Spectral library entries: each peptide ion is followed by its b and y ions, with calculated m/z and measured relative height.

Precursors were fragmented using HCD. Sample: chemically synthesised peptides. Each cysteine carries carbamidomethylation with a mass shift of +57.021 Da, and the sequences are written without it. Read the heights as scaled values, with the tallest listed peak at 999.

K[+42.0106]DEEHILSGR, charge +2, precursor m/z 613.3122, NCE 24
175.119 80 y1
232.140 240 y2
286.140 300 b2
319.172 599 y3
415.182 250 b3
432.257 999 y4
470.746 360 y8(2+)
528.259 90 y9(2+)
544.225 270 b4
545.341 490 y5
681.284 460 b5
682.399 490 y6
794.368 559 b6
811.442 200 y7
907.452 609 b7
940.485 360 y8
994.484 100 b8
1055.512 240 y9

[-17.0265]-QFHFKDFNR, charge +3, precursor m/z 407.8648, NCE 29
175.119 200 y1
218.619 50 y3(2+)
259.108 20 b2
289.162 400 y2
336.169 110 b5(2+)
340.180 300 y5(2+)
393.682 290 b6(2+)
396.167 679 b3
413.714 450 y6(2+)
436.230 809 y3
482.243 290 y7(2+)
543.235 130 b4
551.257 999 y4
671.330 40 b5
679.352 180 y5
786.357 30 b6
826.421 90 y6

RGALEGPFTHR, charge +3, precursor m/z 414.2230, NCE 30
156.593 30 y2(2+)
175.119 270 y1
207.116 50 y3(2+)
264.150 60 b5(2+)
280.651 30 y4(2+)
285.167 270 b3
292.661 40 b6(2+)
312.178 210 y2
329.177 330 y5(2+)
357.688 190 y6(2+)
398.251 679 b4
413.226 659 y3
527.294 400 b5
560.294 729 y4
584.315 999 b6
657.347 280 y5
714.368 250 y6
828.436 40 b8
843.411 50 y7

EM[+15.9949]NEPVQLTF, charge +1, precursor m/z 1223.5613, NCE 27
267.134 40 y2
277.085 70 b2
391.128 130 b3
508.277 150 y4
520.171 519 b4
617.224 40 b5
704.398 999 y6
716.292 330 b6
833.440 50 y7
844.351 280 b7
947.483 40 y8
957.435 410 b8
1058.482 110 b9

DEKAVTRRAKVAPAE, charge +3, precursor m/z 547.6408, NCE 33
148.060 961 y1
219.098 90 y2
245.077 103 b2
316.150 397 y3
387.187 51 y4
444.209 26 b4
478.767 26 b8(2+)
499.299 243 y9(2+)
549.823 13 y10(2+)
578.333 64 b10(2+)
599.357 51 y11(2+)
627.867 115 b11(2+)
634.875 218 y12(2+)
663.386 948 b12(2+)
698.923 346 y13(2+)
711.912 77 b13(2+)
747.431 999 b14(2+)
763.444 13 y14(2+)

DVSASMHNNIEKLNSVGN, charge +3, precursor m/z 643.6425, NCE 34
133.061 999 y1
190.082 769 y2
215.103 939 b2
289.151 90 y3
302.135 130 b3
373.172 40 b4
376.183 60 y4
460.204 20 b5
490.226 50 y5
603.310 50 y6
669.842 120 y12(2+)
720.351 40 b13(2+)
728.303 30 b7
731.405 70 y7
735.362 30 y13(2+)
777.372 30 b14(2+)
778.878 50 y14(2+)
814.396 60 y15(2+)
820.888 30 b15(2+)
857.912 220 y16(2+)
860.447 140 y8
956.389 100 b9
973.531 20 y9
1069.473 60 b10
1087.574 30 y10
1198.516 110 b11
1201.617 40 y11

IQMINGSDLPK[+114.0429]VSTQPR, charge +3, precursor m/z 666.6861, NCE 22
175.119 20 y1
242.150 460 b2
272.172 80 y2
373.190 160 b3
400.230 20 y3
486.274 70 b4
501.278 40 y4
513.788 619 y8(2+)
570.330 90 y9(2+)
588.310 200 y5
600.317 30 b5
627.844 20 y10(2+)
656.340 20 b11(2+)
657.339 60 b6
671.360 40 y11(2+)
687.378 120 y6
699.870 90 y12(2+)
756.892 270 y13(2+)
813.434 260 y14(2+)
859.398 80 b8
878.954 999 y15(2+)
929.516 30 y7
942.983 90 y16(2+)
972.482 80 b9
1026.569 200 y8
1139.653 20 y9

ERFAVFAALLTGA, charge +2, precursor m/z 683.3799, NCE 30
147.076 80 y2
248.124 420 y3
361.208 70 y4
411.219 80 b7(2+)
446.737 320 b8(2+)
474.292 30 y5
503.279 200 b9(2+)
559.821 40 b10(2+)
603.325 80 b5
610.345 160 b11(2+)
750.393 110 b6
821.430 240 b7
892.468 849 b8
1005.552 999 b9
1118.636 460 b10

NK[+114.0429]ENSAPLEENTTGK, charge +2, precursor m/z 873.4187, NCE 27
147.113 10 y1
204.134 70 y2
305.182 70 y3
357.188 310 b2
406.230 50 y4
486.231 220 b3
520.273 80 y5
600.274 60 b4
649.315 110 y6
687.306 70 b5
758.343 280 b6
778.358 90 y7
816.397 220 y14(2+)
855.396 30 b7
891.442 30 y8
968.480 30 b8
988.495 999 y9
1059.532 240 y10
1097.522 40 b9
1146.564 200 y11
1226.565 30 b10
1260.607 260 y12
1340.608 10 b11
1389.649 310 y13
1441.655 20 b12

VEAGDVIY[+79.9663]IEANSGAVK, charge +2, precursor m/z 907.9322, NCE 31
147.113 190 y1
229.118 669 b2
300.155 70 b3
374.240 160 y4
461.272 210 y5
472.204 360 b5
571.272 220 b6
575.315 220 y6
622.800 90 y11(2+)
646.352 250 y7
684.356 50 b7
729.847 90 y13(2+)
775.394 460 y8
888.479 460 y9
1131.508 999 y10
1244.592 849 y11
1343.661 230 y12
1458.688 80 y13

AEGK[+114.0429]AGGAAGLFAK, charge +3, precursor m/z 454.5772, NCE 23
147.113 50 y1
201.087 440 b2
218.150 70 y2
250.627 30 b4(2+)
268.166 20 y5(2+)
286.145 40 b5(2+)
303.684 130 y6(2+)
314.656 30 b6(2+)
339.203 50 y7(2+)
343.167 20 b7(2+)
365.218 110 y3
367.713 30 y8(2+)
378.685 120 b8(2+)
396.224 20 y9(2+)
414.204 70 b9(2+)
478.302 60 y4
499.257 30 b11(2+)
500.246 50 b4
535.324 619 y5
552.812 160 y11(2+)
571.283 60 b5
581.322 999 y12(2+)
606.361 500 y6
608.309 20 b13(2+)
628.305 60 b6
645.844 100 y13(2+)
677.398 80 y7
685.326 100 b7
734.420 120 y8
756.363 210 b8
791.441 230 y9
862.478 240 y10
884.422 20 b10

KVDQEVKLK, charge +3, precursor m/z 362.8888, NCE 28
147.113 696 y1
228.171 212 b2
244.184 575 y4(2+)
260.197 908 y2
343.198 363 b3
372.734 151 y6(2+)
388.292 999 y3
430.248 575 y7(2+)
470.777 151 b8(2+)
471.256 363 b4
479.782 575 y8(2+)
487.360 726 y4
600.299 242 b5
616.403 454 y5
699.367 121 b6
744.461 242 y6
859.488 424 y7

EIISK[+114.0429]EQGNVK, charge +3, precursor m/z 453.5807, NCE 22
147.113 110 y1
243.134 100 b2
273.156 50 y5(2+)
337.677 40 y6(2+)
417.246 440 y4
458.746 300 y7(2+)
502.262 999 y8(2+)
545.304 320 y5
558.804 809 y9(2+)
615.346 40 y10(2+)
674.347 270 y6
1003.517 40 y8